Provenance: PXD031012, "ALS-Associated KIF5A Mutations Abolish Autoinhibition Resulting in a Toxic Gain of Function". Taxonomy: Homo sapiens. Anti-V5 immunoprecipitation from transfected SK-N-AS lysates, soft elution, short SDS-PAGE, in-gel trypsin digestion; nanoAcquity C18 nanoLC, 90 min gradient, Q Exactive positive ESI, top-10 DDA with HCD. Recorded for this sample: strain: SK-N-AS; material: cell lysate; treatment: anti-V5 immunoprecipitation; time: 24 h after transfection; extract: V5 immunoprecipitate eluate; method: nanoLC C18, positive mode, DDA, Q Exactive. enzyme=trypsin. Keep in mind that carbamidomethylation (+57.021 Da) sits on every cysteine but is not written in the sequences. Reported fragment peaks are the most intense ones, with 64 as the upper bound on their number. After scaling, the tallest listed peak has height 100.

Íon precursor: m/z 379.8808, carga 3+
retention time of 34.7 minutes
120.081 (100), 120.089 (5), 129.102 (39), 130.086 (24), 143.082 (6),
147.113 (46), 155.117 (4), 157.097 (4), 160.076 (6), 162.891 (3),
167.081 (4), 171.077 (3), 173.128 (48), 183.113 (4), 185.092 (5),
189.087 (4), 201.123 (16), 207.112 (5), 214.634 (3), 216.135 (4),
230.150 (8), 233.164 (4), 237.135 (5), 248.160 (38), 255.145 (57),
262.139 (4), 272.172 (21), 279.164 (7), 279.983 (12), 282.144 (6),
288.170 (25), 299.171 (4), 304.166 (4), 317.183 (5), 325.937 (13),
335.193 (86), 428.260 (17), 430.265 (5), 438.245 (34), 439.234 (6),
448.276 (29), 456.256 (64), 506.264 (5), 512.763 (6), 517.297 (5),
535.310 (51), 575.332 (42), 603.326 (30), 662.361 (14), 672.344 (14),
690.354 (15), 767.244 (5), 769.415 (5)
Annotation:
mz,ion
147.113,y1
248.160,y2
448.276,y4
535.310,y5
603.326,b5
690.354,b6
129.102,y1-18
130.086,y1-17
230.150,y2-18
430.265,y4-18
517.297,y5-18
120.081,b2-17^2
672.344,b6-18
575.332,a5
662.361,a6
Call: RVSPYSSLTK
Probability: 75%
Neutral mass: 1136.621 Da